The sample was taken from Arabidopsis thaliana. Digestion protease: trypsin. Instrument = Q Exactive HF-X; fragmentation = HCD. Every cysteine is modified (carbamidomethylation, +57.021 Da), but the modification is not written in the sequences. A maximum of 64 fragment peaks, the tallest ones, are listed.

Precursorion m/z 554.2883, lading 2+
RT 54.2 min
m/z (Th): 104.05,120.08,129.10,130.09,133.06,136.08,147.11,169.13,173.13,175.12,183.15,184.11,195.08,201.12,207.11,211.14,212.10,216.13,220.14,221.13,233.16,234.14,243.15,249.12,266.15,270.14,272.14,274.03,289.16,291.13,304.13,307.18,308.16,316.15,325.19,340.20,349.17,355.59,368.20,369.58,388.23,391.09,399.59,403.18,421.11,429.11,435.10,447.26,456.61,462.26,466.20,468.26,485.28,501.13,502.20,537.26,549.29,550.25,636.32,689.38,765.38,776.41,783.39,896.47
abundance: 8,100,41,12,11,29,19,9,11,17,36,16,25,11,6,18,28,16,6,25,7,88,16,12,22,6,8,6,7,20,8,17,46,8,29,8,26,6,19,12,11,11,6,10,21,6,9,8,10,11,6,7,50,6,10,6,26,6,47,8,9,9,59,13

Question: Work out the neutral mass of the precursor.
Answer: 1106.562 Da, calculated as (m/z − 1.00728) × 2.

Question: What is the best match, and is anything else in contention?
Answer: NPLFSSLDSK [0.99]

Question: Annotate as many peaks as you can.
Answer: F immonium (120.08), y1-H2O (129.10), y1-NH3 (130.09), y1 (147.11), internal SL-CO (173.13), internal PL-CO (183.15), a2 (184.11), b2-NH3 (195.08), internal SL (201.12), internal PL (211.14), b2 (212.10), y2-H2O (216.13), y2 (234.14), b3-H2O (307.18), b3-NH3 (308.16), internal SLD (316.15), b3 (325.19), y3 (349.17), internal SSLD (403.18), y4 (462.26), y5 (549.29), y6 (636.32), y7-H2O (765.38), y7 (783.39), y8 (896.47)

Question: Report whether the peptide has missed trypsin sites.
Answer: None were missed.

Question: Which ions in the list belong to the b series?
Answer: b2 and b3.